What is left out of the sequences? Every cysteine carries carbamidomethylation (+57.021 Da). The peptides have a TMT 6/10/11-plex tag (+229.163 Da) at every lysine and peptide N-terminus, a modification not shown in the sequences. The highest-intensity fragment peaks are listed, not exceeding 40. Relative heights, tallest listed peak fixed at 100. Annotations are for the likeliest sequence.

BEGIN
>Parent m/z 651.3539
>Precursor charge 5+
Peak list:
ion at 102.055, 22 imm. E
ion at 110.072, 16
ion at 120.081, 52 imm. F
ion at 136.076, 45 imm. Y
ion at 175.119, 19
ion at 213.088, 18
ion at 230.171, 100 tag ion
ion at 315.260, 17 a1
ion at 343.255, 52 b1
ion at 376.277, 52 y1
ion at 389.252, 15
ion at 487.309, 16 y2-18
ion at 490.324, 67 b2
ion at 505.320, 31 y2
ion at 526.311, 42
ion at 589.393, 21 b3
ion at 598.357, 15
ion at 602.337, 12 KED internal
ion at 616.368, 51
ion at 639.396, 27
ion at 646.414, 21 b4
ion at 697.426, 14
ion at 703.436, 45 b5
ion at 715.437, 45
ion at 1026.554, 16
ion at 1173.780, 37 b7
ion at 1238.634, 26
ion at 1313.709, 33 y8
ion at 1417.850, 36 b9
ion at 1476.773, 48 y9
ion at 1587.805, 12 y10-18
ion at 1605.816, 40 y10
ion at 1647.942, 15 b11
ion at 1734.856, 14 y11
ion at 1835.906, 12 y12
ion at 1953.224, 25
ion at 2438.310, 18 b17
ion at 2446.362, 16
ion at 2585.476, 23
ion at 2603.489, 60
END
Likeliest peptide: IFVGGIKEDTEEYNLRDYFEK, probability 99%
PTMs: only the fixed ones
Formula: C141[13C]12H233N30[15N]3O44
Monoisotopic mass: 3251.7323 Da
Error: +0.3 ppm
Intensity explained: 66%
Cleavages seen: 14 of 20
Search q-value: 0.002
Organism: Homo sapiens
Measured neutral mass: 3251.733 Da

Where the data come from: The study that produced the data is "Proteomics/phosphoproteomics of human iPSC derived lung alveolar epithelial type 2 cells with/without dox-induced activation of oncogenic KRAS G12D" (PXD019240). In terms of species, the sample is from Homo sapiens. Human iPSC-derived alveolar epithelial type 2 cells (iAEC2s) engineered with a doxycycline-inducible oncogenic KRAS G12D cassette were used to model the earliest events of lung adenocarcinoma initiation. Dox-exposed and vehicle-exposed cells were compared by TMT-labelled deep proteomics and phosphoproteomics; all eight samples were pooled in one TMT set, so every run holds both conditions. Sample conditions: strain: iPSC line with NKX2-1 GFP and SFTPC tdTomato reporters; material: iPSC-derived alveolar epithelial type 2 cells; genotype: doxycycline-inducible KRAS G12D in AAVS1; extract: whole proteome; tmt mix: doxycycline vs vehicle. The proteins underwent trypsin digestion. These spectra were measured on Q Exactive HF-X. Fragments with a clear isotope pattern were recalculated as singly charged ions.